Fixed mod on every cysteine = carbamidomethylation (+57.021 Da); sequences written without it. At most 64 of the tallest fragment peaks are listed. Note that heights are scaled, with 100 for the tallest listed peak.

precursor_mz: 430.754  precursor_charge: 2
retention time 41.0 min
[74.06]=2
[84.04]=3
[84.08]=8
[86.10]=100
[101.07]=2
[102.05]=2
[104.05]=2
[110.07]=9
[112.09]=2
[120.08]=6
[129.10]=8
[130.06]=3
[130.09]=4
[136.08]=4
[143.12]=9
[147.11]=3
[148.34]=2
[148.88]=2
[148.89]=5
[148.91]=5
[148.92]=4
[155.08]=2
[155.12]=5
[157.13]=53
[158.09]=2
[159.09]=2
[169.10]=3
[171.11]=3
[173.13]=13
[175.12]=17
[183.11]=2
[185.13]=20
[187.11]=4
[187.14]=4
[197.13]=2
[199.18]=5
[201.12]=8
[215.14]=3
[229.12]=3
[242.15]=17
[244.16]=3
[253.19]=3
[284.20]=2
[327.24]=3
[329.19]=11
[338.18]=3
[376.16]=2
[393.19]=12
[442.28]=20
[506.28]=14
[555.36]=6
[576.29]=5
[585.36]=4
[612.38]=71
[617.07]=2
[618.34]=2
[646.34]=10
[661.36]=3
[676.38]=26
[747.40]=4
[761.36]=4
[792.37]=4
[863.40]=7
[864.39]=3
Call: ALGLIAM(ox)R, very strong
Mods: oxidation on M7
Chemical formula: C37H69N11O10S
Matched intensity: 66%
Bond coverage: 5 of 7
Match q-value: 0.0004
Protein: Exonuclease 1 (TGME49_212250, S8G5D9)
Position in protein: 376-383
Residues the ladder does not order: A1-L2, A6-M7
Peak labels: 86.10 -> imm. L/I, 612.38 -> y6-CH4SO, 157.13 -> a2, 676.38 -> y6, 185.13 -> b2, 442.28 -> y4-CH4SO, 175.12 -> y1, 242.15 -> b3, 506.28 -> y4, 393.19 -> y3, 329.19 -> y3-CH4SO, 143.12 -> int(LG-CO), 171.11 -> int(LG), 104.05 -> imm. M, 284.20 -> int(LGL), 112.09 -> imm. R-NH3, 376.16 -> y3-NH3, 158.09 -> y1-NH3

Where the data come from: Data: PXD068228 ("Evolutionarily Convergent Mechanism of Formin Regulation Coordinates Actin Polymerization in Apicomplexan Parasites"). Source species: Toxoplasma gondii ME49. The enzyme used for digestion was trypsin. Data were collected on Orbitrap Eclipse.